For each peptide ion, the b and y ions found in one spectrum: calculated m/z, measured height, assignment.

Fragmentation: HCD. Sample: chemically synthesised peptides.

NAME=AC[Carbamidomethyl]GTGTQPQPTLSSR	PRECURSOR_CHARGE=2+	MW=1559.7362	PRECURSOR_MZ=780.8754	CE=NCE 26
|ProductMz|Rel. Int. (%)|Ion|
|---|---|---|
|885.479|100|y8|
|660.367|29|y6|
|676.272|15|b7|
|1013.537|15|y9|
|349.183|12|y3|
|1171.607|11|y11|
|232.075|10|b2|
|665.341|9|y13++|
|1329.676|9|y13|
|901.383|7|b9|
|745.357|7|y14++|
|548.213|6|b6|
|262.151|6|y2|
|390.144|6|b4|
$$$$

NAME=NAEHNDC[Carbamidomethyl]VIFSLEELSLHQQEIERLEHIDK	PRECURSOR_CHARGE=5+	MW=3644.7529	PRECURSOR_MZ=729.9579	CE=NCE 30
|ProductMz|Rel. Int. (%)|Ion|
|---|---|---|
|940.358|100|b8|
|841.289|78|b7|
|937.990|58|y15++|
|837.932|51|y13++|
|994.532|36|y16++|
|1053.442|35|b9|
|1123.574|34|y18++|
|1059.053|33|y17++|
|262.140|32|y2|
|816.091|29|y20+++|
|865.113|26|y21+++|
|894.474|25|y14++|
|1223.632|23|y20++|
|147.113|23|y1|
|749.385|23|y18+++|
|787.080|21|y19+++|
|681.259|21|b6|
|706.371|19|y17+++|
|512.283|18|y4|
|769.402|16|y12++|
|421.148|13|b7++|
|375.224|12|y3|
|452.189|12|b4|
|663.357|11|y16+++|
|641.325|10|y5|
|1039.553|10|y8|
|705.373|9|y11++|
|470.683|8|b8++|
|566.232|8|b5|
|754.409|8|y6|
|910.510|8|y7|
|558.957|7|y13+++|
|1180.116|7|y19++|
|186.087|7|b2|
|576.822|6|y9++|
|625.662|5|y15+++|
|1027.517|5|y25+++|
|1297.167|5|y21++|
|1409.738|5|y11|
|902.808|4|y22+++|
$$$$

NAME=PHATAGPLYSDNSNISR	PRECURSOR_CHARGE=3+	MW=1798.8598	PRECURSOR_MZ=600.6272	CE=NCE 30
|ProductMz|Rel. Int. (%)|Ion|
|---|---|---|
|745.399|100|b8|
|535.262|94|b6|
|892.412|91|y8|
|690.353|45|y6|
|805.380|44|y7|
|316.661|43|b7++|
|1055.475|40|y9|
|576.310|27|y5|
|262.151|17|y2|
|235.119|14|b2|
|908.462|14|b9|
|489.278|14|y4|
|373.203|10|b8++|
|375.235|9|y3|
|478.241|8|b5|
|175.119|7|y1|
|528.241|5|y9++|
|407.204|4|b4|
|1168.559|4|y10|
|306.156|4|b3|
|632.315|4|b7|
|454.735|3|b9++|
|1110.521|3|b11|
|633.310|2|y11++|
|656.302|2|b13++|
|498.251|2|b10++|
|345.680|2|y6++|
|268.135|2|b6++|
|446.710|1|y8++|
|555.764|1|b11++|
|995.495|1|b10|
|612.786|1|b12++|
$$$$

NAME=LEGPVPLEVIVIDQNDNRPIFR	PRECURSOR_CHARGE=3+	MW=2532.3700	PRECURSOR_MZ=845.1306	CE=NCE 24
|ProductMz|Rel. Int. (%)|Ion|
|---|---|---|
|1019.558|100|y17++|
|1146.129|37|y20++|
|243.134|15|b2|
|496.277|10|b5|
|1117.618|8|y19++|
|914.489|7|y15++|
|849.968|5|y14++|
|300.155|5|b3|
|800.434|4|y13++|
|971.031|4|y16++|
|1210.650|3|y21++|
|1069.092|3|y18++|
|743.892|3|y12++|
|580.302|2|y9++|
|694.357|2|y11++|
|802.468|1|y6|
|706.413|1|b7|
|1159.597|1|y9|
|401.738|1|y6++|
|397.208|1|b4|
|637.815|1|y10++|
|1047.609|1|b10|
|593.329|1|b6|
|835.456|1|b8|
|175.119|1|y1|
|532.324|1|y4|
$$$$

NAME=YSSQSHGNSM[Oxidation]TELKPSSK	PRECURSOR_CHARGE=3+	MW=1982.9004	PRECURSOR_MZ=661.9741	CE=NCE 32
|ProductMz|Rel. Int. (%)|Ion|
|---|---|---|
|418.230|100|y4|
|251.103|44|b2|
|867.410|43|y16++|
|910.926|42|y17++|
|759.865|33|y14++|
|546.325|29|y5|
|659.409|28|y6|
|716.348|28|y13++|
|788.451|20|y7|
|889.499|19|y8|
|147.113|13|y1|
|861.349|12|b8|
|234.145|11|y2|
|562.287|10|y10++|
|466.193|8|b4|
$$$$

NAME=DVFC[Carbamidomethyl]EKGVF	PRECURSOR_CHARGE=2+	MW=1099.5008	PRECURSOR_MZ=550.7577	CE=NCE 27
|ProductMz|Rel. Int. (%)|Ion|
|---|---|---|
|166.086|100|y1|
|443.710|98|y7++|
|886.413|62|y7|
|215.103|51|b2|
|739.344|39|y6|
|935.429|35|b8|
|836.361|25|b7|
|579.314|20|y5|
|450.271|10|y4|
|362.171|10|b3|
|265.155|4|y2|
|370.176|3|y6++|
|418.684|3|b7++|
|651.244|3|b5|
|522.202|2|b4|
|779.339|2|b6|
|493.244|1|y8++|
|468.218|1|b8++|
|322.176|1|y3|
|390.173|1|b6++|
$$$$

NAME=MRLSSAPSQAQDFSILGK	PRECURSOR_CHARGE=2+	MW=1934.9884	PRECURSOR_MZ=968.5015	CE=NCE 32
|ProductMz|Rel. Int. (%)|Ion|
|---|---|---|
|317.218|100|y3|
|204.134|97|y2|
|646.334|92|b6|
|1272.600|90|b12|
|958.477|43|b9|
|1619.785|40|b15|
|1506.701|37|b14|
|636.804|36|b12++|
|1029.515|34|b10|
|1732.869|30|b16|
|664.403|29|y6|
|1157.573|29|b11|
|147.113|27|y1|
|753.854|25|b14++|
|1290.669|23|y12|
|517.334|23|y5|
|430.302|22|y4|
|515.261|18|b10++|
|830.419|15|b8|
|575.297|15|b5|
|1419.669|15|b13|
|710.338|11|b13++|
|1789.890|11|b17|
|579.290|10|b11++|
|779.430|10|y7|
|978.525|9|y9|
|288.149|8|b2|
|488.265|8|b4|
|479.742|7|b9++|
|810.396|7|b15++|
|907.488|6|y8|
|743.387|5|b7|
|401.233|4|b3|
|1361.706|4|y13|
|1448.738|3|y14|
|1648.854|3|y16|
|866.938|3|b16++|
|895.449|3|b17++|
|1193.616|2|y11|
|1535.770|2|y15|
|1106.584|2|y10|
$$$$

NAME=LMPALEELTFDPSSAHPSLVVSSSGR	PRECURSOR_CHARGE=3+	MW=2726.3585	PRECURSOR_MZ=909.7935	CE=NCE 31
|ProductMz|Rel. Int. (%)|Ion|
|---|---|---|
|734.381|100|y15++|
|988.542|82|y10|
|915.953|34|y18++|
|865.429|20|y17++|
|1467.755|20|y15|
|972.495|19|y19++|
|791.895|18|y16++|
|1125.601|14|y11|
|493.237|14|y5|
|1037.016|13|y20++|
|1101.537|12|y21++|
|592.305|12|y6|
|342.185|11|b3|
|691.373|10|y7|
|563.304|9|y11++|
|175.119|8|y1|
|891.489|8|y9|
|413.222|6|b4|
|655.348|6|b6|
|804.457|6|y8|
|1158.079|5|y22++|
|784.391|5|b7|
|494.775|4|y10++|
|406.204|3|y4|
|245.132|3|b2|
|232.140|3|y2|
|1729.850|2|y17|
|526.306|2|b5|
$$$$